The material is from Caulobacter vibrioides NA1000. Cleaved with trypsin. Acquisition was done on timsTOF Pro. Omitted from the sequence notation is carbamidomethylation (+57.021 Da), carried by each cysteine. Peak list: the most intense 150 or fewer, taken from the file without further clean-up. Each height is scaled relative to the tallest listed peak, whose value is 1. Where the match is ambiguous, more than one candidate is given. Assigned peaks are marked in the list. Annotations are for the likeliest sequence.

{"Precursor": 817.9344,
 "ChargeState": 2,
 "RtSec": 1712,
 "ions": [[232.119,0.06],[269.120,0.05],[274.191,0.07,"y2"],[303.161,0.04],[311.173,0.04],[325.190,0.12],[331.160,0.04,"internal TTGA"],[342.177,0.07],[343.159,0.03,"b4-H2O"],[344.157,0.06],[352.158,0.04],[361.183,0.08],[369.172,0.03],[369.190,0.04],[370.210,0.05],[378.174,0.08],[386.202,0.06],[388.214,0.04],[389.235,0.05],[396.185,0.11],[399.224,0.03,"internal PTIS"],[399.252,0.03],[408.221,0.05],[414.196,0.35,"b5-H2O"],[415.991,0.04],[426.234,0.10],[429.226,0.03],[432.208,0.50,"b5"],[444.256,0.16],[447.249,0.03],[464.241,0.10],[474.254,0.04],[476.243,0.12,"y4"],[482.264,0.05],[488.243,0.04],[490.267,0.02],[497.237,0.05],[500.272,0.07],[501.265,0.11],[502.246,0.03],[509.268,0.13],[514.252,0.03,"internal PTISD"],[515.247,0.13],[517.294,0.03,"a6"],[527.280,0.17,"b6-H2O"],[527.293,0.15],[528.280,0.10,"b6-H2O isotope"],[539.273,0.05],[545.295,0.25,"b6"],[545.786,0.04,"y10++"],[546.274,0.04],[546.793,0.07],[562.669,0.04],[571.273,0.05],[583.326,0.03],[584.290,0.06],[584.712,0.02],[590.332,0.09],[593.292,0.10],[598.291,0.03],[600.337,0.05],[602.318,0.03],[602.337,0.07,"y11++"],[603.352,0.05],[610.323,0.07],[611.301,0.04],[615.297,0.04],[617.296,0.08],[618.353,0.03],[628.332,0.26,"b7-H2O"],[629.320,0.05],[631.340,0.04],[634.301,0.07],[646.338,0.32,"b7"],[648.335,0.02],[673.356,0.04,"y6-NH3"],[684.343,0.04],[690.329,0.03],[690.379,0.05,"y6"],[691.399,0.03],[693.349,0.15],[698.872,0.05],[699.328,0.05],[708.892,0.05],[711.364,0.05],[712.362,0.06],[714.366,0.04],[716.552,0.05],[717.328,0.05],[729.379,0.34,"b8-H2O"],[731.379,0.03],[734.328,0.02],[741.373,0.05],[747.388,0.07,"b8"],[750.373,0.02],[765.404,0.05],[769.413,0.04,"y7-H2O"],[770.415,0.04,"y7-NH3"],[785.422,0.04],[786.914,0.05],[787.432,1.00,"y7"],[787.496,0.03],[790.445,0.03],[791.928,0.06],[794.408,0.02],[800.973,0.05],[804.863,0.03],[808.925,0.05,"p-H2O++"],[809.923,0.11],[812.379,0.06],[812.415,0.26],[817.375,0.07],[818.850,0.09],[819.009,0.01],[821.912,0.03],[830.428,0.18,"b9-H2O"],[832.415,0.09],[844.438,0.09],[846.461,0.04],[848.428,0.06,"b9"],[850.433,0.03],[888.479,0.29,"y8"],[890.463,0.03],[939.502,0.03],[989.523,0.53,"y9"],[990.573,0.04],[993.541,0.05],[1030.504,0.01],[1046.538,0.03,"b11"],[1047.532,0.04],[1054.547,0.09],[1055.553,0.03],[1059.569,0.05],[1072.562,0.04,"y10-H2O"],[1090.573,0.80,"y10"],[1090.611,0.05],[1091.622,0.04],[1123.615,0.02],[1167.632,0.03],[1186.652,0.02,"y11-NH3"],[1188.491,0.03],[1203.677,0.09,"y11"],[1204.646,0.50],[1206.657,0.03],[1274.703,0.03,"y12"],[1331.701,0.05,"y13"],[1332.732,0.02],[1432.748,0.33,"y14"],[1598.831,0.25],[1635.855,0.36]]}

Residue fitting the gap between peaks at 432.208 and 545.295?
Measured gap 113.087 versus residue mass 113.084: a match to leucine or isoleucine (L/I).

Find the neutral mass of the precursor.
From (m/z − 1.00728) × 2 we get 1633.854 Da.

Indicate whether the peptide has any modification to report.
No, there is none to report.

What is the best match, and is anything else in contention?
* TTTGAITTTPTISDVR (confidence 0.99)

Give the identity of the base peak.
m/z 787.432 represents y7, namely the last 7 residues (PTISDVR), charge 1+.

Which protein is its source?
TonB-dependent outer membrane receptor ChvT (chvT, A0A0H3CCA6), residues 458 to 473.